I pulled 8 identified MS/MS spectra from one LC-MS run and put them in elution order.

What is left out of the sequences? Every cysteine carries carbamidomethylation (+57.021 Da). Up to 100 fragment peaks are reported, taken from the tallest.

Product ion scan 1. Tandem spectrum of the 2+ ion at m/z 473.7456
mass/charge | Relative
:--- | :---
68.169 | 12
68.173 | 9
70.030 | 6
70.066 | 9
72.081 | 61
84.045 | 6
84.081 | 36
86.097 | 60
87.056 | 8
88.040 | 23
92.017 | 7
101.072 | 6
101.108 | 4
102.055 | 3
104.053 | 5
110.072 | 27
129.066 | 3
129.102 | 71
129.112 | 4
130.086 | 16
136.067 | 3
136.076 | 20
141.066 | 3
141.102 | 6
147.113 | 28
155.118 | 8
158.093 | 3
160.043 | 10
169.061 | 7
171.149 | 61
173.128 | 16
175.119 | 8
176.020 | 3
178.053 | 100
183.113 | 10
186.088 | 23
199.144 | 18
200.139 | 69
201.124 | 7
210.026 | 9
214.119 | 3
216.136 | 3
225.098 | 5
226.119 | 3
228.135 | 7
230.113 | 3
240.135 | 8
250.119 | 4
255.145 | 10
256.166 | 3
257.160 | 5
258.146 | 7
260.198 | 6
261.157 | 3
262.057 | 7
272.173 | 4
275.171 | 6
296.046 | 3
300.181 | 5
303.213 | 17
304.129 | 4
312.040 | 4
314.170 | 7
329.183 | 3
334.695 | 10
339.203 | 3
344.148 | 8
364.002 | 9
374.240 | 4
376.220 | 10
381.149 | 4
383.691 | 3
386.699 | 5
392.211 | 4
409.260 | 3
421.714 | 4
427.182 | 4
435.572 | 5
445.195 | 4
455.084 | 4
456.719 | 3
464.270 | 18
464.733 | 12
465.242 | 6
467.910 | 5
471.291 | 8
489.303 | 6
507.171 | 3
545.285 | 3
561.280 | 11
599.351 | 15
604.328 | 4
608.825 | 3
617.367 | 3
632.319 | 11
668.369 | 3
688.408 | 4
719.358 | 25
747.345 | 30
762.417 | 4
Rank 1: NIDDLTQK - 0.99
Molecular formula: C39H67N11O16
Residues the ladder does not order: N1-I2
Fragment annotation: 84.045 immonium Q-NH3, 84.081 immonium K-NH3, 86.097 immonium L/I, 87.056 a1, 88.040 immonium D, 101.072 immonium Q, 101.108 immonium K, 129.102 y1-H2O, 130.086 y1-NH3, 147.113 y1, 200.139 a2, 228.135 b2, 257.160 y2-H2O, 258.146 y2-NH3, 275.171 y2, 344.148 int IDD, 376.220 y3, 445.195 int DDLT, 471.291 y4-H2O, 489.303 y4, 604.328 y5, 719.358 y6

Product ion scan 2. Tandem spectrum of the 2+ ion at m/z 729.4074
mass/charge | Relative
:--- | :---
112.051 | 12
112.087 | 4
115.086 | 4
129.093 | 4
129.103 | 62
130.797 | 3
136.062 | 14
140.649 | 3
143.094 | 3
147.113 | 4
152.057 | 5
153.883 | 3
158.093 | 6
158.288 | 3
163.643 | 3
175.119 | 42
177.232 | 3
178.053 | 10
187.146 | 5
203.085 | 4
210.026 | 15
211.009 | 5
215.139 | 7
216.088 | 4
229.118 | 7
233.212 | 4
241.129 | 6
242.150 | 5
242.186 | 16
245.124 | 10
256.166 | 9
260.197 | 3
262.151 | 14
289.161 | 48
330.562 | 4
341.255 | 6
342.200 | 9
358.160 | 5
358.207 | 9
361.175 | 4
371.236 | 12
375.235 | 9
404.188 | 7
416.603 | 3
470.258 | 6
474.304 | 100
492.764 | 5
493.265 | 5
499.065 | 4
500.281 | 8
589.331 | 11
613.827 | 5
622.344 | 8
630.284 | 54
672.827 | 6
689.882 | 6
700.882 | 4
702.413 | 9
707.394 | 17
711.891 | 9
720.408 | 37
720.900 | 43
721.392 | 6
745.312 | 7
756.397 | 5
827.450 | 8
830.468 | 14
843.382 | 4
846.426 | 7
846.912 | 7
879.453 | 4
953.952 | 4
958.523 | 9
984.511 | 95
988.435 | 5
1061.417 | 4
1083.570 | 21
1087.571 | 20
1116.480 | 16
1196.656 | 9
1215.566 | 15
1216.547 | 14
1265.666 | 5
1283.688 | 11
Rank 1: LTREQQLDVISR - 0.99
Molecular formula: C61H108N20O21
Protein's organism: Staphylococcus aureus
Residues the ladder does not order: L1-T2
Fragment annotation: 112.087 immonium R-NH3, 158.093 y1-NH3, 175.119 y1, 187.146 a2, 215.139 b2, 229.118 int LD, 242.150 int QL, 245.124 y2-NH3, 262.151 y2, 358.207 y3-NH3, 371.236 b3, 375.235 y3, 474.304 y4, 492.764 b8++, 493.265 b8++ iso1, 500.281 b4, 589.331 y5, 613.827 y10-NH3++, 622.344 y10++, 702.413 y6, 720.408 precursor-H2O++, 720.900 precursor-NH3++, 756.397 b6, 830.468 y7, 958.523 y8, 984.511 b8, 1083.570 b9, 1087.571 y9, 1196.656 b10, 1265.666 b11-H2O, 1283.688 b11

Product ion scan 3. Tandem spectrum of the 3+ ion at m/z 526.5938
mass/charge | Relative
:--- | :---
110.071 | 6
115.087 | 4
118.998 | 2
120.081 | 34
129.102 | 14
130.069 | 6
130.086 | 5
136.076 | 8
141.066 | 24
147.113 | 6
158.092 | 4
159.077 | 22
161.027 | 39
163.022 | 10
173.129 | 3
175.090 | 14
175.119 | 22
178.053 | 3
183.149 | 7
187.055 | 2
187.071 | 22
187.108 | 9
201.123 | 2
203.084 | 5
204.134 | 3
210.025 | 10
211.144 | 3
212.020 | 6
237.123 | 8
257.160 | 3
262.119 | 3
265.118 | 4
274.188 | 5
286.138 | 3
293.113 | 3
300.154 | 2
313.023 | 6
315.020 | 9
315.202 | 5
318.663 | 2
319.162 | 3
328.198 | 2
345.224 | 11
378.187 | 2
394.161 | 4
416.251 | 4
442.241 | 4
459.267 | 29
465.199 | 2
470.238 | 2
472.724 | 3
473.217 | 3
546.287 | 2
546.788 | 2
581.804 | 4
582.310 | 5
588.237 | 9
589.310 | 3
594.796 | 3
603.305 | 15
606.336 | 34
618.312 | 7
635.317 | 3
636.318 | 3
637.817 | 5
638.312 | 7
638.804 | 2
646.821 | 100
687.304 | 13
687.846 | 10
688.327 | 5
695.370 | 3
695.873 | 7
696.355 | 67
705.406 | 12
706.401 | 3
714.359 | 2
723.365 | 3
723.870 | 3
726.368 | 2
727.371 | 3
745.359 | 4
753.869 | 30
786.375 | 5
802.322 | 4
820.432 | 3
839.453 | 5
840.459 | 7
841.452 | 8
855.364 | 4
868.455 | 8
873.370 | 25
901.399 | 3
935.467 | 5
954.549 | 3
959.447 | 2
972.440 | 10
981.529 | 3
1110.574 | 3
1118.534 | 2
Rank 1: ADVSNRDDVFNAVR - 0.99
Molecular formula: C65H104N22O24
Protein's organism: Staphylococcus aureus
Residues the ladder does not order: none
Fragment annotation: 120.081 immonium F, 158.092 y1-NH3, 159.077 a2, 175.119 y1, 187.071 b2, 187.108 int VS, 257.160 y2-NH3, 262.119 int FN, 274.188 y2, 286.138 b3, 328.198 y3-NH3, 345.224 y3, 442.241 y4-NH3, 459.267 y4, 546.287 y9++, 546.788 y9++ iso1, 589.310 y5-NH3, 594.796 y10-NH3++, 603.305 y10++, 606.336 y5, 637.817 y11-H2O++, 638.312 y11-NH3++, 646.821 y11++, 687.846 y12-NH3++, 696.355 y12++, 705.406 y6, 745.359 y13-NH3++, 753.869 y13++, 820.432 y7, 855.364 b8-H2O, 873.370 b8, 935.467 y8, 972.440 b9

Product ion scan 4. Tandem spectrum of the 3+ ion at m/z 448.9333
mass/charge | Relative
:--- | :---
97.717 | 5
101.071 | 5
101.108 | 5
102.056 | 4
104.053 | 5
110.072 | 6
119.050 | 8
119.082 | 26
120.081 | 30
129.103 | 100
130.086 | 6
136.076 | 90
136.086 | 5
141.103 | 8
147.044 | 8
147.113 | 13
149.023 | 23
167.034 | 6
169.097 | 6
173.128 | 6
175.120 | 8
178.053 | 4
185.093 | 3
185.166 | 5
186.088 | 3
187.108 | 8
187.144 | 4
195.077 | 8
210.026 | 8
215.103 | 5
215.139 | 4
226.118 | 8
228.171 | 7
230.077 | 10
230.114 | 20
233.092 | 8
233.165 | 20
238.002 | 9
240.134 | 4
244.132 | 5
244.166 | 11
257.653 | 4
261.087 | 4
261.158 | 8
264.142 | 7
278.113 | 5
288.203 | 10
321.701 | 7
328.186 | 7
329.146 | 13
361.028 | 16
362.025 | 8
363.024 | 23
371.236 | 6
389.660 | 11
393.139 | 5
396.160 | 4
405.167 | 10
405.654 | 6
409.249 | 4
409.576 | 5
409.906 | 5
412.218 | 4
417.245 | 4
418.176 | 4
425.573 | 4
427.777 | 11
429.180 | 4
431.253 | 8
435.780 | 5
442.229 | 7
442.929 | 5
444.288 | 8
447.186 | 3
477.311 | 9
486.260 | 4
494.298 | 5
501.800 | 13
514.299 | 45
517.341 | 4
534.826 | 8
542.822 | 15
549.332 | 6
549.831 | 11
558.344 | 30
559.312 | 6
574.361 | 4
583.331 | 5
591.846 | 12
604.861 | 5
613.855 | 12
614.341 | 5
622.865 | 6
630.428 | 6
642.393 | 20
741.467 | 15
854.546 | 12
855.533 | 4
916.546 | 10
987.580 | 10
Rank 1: FIPAGSVVLEGKK - 0.90
Molecular formula: C63H105N15O17
Residues the ladder does not order: F1-I2, G5-V8, L9-K12
Fragment annotation: 101.108 immonium K, 102.056 immonium E, 120.081 immonium F, 129.103 y1-H2O, 130.086 y1-NH3, 147.113 y1, 233.165 a2, 261.158 b2, 442.929 precursor-H2O+++, 494.298 y10++, 542.822 y11++, 574.361 y5, 916.546 y9, 987.580 y10
Apparently also in the isolation window: YNDVLVKPEIR, charge 3, m/z 449.25; its peaks: 175.120 y1, 278.113 b2, 288.203 y2, 393.139 b3, 417.245 y3, 514.299 y4, 642.393 y5, 741.467 y6, 854.546 y7

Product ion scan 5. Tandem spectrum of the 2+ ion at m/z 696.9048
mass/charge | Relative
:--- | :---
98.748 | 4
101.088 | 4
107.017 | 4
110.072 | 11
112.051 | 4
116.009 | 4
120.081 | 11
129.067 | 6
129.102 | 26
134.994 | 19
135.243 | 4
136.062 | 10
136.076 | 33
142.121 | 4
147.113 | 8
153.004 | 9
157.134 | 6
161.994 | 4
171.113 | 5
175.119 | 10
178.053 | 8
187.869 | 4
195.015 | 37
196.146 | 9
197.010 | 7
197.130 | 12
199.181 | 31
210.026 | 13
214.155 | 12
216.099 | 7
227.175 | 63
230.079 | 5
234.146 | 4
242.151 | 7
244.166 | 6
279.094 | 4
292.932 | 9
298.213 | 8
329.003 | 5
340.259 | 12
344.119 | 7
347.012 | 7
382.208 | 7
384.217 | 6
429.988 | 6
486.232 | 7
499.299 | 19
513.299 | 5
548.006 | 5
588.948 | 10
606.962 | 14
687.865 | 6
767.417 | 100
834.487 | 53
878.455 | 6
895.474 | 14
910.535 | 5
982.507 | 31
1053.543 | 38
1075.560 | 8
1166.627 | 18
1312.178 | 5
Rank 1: ILIASQPGNPLNR - 0.99
Molecular formula: C61H105N19O18
Residues the ladder does not order: P7-N9, P10-N12
Fragment annotation: 175.119 y1, 199.181 a2, 216.099 int SQ, 227.175 b2, 298.213 int LIA, 340.259 b3, 382.208 int GNPL, 499.299 y4, 767.417 y7, 878.455 y8-NH3, 895.474 y8, 982.507 y9, 1053.543 y10, 1166.627 y11

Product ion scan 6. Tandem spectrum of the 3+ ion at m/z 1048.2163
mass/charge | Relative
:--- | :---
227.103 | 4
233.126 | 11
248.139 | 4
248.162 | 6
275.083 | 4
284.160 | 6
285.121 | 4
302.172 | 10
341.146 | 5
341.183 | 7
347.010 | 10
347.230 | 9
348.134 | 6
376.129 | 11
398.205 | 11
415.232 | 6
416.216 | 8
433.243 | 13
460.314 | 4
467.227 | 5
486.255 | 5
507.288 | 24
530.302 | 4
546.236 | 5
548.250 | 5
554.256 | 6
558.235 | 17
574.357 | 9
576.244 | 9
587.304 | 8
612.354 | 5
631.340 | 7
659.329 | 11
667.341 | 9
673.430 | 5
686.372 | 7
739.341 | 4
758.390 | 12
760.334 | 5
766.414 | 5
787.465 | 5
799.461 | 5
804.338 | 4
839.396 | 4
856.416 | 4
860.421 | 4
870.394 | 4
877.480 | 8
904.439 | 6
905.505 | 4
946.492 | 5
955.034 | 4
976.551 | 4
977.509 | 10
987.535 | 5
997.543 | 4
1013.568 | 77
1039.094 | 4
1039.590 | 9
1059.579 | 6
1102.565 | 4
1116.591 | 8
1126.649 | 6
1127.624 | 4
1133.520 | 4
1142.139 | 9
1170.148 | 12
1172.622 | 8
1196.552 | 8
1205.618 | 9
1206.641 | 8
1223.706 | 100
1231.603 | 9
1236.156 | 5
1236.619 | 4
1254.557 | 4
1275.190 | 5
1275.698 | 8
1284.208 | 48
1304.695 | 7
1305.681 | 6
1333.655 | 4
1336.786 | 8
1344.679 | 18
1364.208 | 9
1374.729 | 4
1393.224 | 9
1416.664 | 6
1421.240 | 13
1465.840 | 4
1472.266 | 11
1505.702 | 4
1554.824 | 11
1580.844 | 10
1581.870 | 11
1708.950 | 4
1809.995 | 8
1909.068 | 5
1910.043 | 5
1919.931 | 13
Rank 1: SLTGGCPMGPYIVTKDELPLPENVNIVTK - 0.90
Molecular formula: C139H228N34O44S2
Protein's organism: Staphylococcus aureus
Residues the ladder does not order: S1-T3, P7-M8, G9-I12, P21-E22, T28-K29
Fragment annotation: 227.103 int PE, 248.162 y2, 275.083 int GGC, 284.160 b3-H2O, 302.172 b3, 341.146 int PEN, 341.183 b4-H2O, 347.230 y3, 376.129 int TGGC, 398.205 b5-H2O, 416.216 b5, 460.314 y4, 486.255 int KDEL, 507.288 y9++, 546.236 int PMGPY, 548.250 a6, 554.256 int PENVN, 558.235 b6-H2O, 574.357 y5, 576.244 b6, 612.354 y11++, 667.341 int PENVNI, 673.430 y6, 787.465 y7, 804.338 b8, 839.396 b16++, 905.505 y16++, 955.034 y17++, 1013.568 y9, 1126.649 y10, 1170.148 y21++, 1223.706 y11, 1275.190 y23-H2O++, 1275.698 y23-NH3++, 1284.208 y23++, 1333.655 b25-NH3++, 1336.786 y12, 1364.208 y24++, 1416.664 b14-H2O, 1421.240 y26++, 1465.840 y13, 1580.844 y14, 1708.950 y15, 1809.995 y16, 1909.068 y17, 1919.931 b18

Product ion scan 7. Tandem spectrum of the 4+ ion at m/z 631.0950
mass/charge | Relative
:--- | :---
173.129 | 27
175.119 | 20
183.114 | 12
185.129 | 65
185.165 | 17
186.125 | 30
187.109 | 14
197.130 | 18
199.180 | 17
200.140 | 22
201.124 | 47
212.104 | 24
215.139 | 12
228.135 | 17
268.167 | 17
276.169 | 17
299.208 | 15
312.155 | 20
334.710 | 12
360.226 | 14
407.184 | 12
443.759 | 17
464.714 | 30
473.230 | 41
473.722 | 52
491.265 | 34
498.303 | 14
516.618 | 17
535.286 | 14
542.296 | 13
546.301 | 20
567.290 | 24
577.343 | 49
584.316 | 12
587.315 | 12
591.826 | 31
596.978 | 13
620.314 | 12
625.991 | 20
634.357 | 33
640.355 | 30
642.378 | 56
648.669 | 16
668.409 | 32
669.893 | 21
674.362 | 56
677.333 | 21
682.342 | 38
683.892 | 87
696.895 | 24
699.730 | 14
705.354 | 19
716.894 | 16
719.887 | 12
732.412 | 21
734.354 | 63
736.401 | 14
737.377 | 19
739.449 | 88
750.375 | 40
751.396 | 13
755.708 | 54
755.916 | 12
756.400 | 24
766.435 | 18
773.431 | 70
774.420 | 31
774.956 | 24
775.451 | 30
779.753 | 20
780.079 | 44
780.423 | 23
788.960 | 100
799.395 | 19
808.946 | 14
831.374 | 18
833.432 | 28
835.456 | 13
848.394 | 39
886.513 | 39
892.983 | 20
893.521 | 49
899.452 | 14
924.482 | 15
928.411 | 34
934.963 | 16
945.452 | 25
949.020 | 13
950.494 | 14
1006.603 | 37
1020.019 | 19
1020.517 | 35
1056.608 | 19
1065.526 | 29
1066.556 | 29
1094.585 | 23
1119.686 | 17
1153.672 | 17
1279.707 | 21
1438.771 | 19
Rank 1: ALIGKGLDDEVRVPLPNGGEMNVK - 0.99
Molecular formula: C109H185N31O35S
Protein's organism: Staphylococcus aureus
Residues the ladder does not order: A1-L2, I3-K5, G6-L7, D8-R12, N22-K24
Fragment annotation: 185.129 b2, 299.208 int IGK, 360.226 y3, 464.714 y9-NH3++, 473.230 y9++, 491.265 y4, 620.314 y5, 634.357 b12++, 677.333 y6, 683.892 b13++, 732.412 b14++, 734.354 y7, 779.753 y22+++, 788.960 b15++, 831.374 y8-NH3, 848.394 y8, 934.963 y17++, 945.452 y9, 1020.019 y19++, 1020.517 y19++ iso1, 1094.585 b11-NH3

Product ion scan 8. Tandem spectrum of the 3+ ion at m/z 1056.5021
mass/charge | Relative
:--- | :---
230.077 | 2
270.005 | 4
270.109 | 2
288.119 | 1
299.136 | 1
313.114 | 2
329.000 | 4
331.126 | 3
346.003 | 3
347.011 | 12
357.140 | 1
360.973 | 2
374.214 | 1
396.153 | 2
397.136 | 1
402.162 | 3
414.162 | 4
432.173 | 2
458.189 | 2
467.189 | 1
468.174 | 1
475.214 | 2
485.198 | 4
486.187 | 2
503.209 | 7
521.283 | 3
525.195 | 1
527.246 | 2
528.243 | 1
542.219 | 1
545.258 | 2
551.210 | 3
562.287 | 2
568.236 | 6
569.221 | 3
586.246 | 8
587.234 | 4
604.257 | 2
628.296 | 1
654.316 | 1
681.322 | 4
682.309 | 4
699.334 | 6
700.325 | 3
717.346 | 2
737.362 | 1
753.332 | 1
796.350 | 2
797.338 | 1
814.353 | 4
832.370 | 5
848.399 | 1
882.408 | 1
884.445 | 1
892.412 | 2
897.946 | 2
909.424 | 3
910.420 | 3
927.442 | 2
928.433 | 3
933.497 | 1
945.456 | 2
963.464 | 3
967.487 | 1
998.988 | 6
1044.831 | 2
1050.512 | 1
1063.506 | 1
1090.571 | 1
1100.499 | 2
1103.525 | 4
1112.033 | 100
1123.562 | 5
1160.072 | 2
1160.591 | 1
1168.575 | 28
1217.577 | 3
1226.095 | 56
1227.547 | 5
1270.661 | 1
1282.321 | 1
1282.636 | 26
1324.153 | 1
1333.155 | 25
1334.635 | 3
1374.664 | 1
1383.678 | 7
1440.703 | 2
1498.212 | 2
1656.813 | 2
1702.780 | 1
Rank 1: ATDNTTIDIPEAMVNTELDRMVSEFAQR - 0.99
Molecular formula: C132H215N37O49S2
Protein's organism: Staphylococcus aureus
Residues the ladder does not order: A1-T2, N15-D19, R20-V22, S23-E24, A26-R28
Fragment annotation: 230.077 int DN, 270.109 b3-H2O, 288.119 b3, 313.114 int TDN-H2O, 331.126 int TDN, 374.214 y3, 402.162 b4, 432.173 int TDNT, 475.214 a5, 485.198 b5-H2O, 486.187 b5-NH3, 503.209 b5, 521.283 y4, 562.287 y9++, 586.246 b6-H2O, 587.234 b6-NH3, 604.257 b6, 699.334 b7-H2O, 700.325 b7-NH3, 717.346 b7, 737.362 y6, 814.353 b8-H2O, 832.370 b8, 848.399 y14++, 897.946 y15++, 927.442 b9-H2O, 928.433 b9-NH3, 945.456 b9, 963.464 y16++, 998.988 y17++, 1050.512 precursor-H2O+++, 1063.506 y18++, 1103.525 y19-NH3++, 1112.033 y19++, 1123.562 y9, 1160.072 y20-NH3++, 1168.575 y20++, 1217.577 y21-NH3++, 1226.095 y21++, 1282.636 y22++, 1324.153 y23-H2O++, 1333.155 y23++, 1374.664 y24-H2O++, 1383.678 y24++, 1440.703 y25++, 1498.212 y26++

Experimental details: Taxonomy: Staphylococcus aureus. Conditions of this sample: material: cytoplasmic proteins; method: label-free nanoLC-MS/MS. Digestion enzyme: trypsin.